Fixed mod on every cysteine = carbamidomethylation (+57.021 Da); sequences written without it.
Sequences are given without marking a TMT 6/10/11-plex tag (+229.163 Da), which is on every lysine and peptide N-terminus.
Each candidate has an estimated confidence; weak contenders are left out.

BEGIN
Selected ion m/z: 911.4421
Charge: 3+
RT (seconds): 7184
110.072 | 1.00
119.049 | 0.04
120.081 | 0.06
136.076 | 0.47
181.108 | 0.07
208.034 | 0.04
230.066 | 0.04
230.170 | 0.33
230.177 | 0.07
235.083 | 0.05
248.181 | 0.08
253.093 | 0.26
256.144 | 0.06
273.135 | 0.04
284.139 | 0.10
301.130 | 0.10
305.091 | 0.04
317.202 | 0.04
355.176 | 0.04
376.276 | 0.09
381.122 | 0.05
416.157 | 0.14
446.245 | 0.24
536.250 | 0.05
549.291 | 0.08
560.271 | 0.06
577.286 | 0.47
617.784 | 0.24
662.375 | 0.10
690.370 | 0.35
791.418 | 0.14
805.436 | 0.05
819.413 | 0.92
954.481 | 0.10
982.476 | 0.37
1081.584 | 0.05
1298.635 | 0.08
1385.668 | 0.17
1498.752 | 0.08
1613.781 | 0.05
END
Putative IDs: {"SEMIEYHDISGCYILRPWAY": "high"}
Modifications: only the fixed ones
Share of listed intensity explained: 92%
Cleavages seen: 13 of 19
Protein: Bifunctional glutamate/proline--tRNA ligase (EPRS1, P07814)
Taxon: Homo sapiens
Stretches of unproven order: G11-C12, Y13-I14, L15-R16, P17-Y20
Fragment matches: 110.072 immonium H | 819.413 b5 | 136.076 immonium Y | 577.286 b3 | 982.476 b6 | 690.370 b4 | 230.170 whole tag | 253.093 HD internal | 446.245 b2 | 617.784 b8^2 | 1385.668 y11 | 416.157 YHD internal | 791.418 a5 | 284.139 PW internal | 301.130 YH internal | 662.375 a4 | 954.481 a6 | 549.291 a3 | 1498.752 y12 | 1298.635 y10 | 256.144 PW-CO internal | 560.271 b7^2 | 1613.781 y13 | 1081.584 y8 | 536.250 y4 | 381.122 GCY internal | 805.436 y6 | 355.176 PWA internal | 317.202 b1 | 273.135 YH-CO internal | 305.091 SGC internal

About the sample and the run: Sample origin: Homo sapiens. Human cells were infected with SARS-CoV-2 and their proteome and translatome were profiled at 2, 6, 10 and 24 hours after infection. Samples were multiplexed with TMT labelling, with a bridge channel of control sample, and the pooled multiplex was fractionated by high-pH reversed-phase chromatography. Proteolysis was carried out with trypsin. For these measurements the instrument was Q Exactive HF and fragmentation was done by HCD.